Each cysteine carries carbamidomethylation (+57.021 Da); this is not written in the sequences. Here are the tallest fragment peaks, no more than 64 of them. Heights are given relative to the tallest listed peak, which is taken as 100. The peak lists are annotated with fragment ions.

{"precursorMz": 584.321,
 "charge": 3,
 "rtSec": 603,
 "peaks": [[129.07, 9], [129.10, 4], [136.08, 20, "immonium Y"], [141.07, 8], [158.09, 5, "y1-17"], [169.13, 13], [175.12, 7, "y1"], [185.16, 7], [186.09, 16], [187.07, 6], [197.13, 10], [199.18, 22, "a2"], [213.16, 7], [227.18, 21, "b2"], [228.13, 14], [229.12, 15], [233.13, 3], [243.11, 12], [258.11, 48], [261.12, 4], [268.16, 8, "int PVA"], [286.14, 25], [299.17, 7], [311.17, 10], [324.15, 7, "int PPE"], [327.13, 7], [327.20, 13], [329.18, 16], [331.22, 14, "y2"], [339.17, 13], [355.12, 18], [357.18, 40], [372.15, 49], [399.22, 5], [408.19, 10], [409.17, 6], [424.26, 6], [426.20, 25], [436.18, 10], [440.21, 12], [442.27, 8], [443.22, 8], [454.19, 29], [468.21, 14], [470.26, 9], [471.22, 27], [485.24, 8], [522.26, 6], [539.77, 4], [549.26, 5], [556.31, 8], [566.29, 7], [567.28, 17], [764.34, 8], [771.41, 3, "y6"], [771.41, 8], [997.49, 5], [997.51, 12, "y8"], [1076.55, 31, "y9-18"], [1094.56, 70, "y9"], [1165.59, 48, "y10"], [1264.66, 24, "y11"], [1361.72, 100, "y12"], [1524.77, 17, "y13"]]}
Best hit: LLYPVAPPEPVEDRR
Match probability: 0.99
Mods: none
Theoretical neutral mass: 1749.9414 Da
Neutral mass: 1749.941 Da

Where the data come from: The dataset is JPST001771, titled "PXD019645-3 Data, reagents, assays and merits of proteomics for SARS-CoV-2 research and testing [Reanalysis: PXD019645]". The sample: material: cells. Enzymatic digestion was performed using trypsin. Recorded on Orbitrap Fusion Lumos.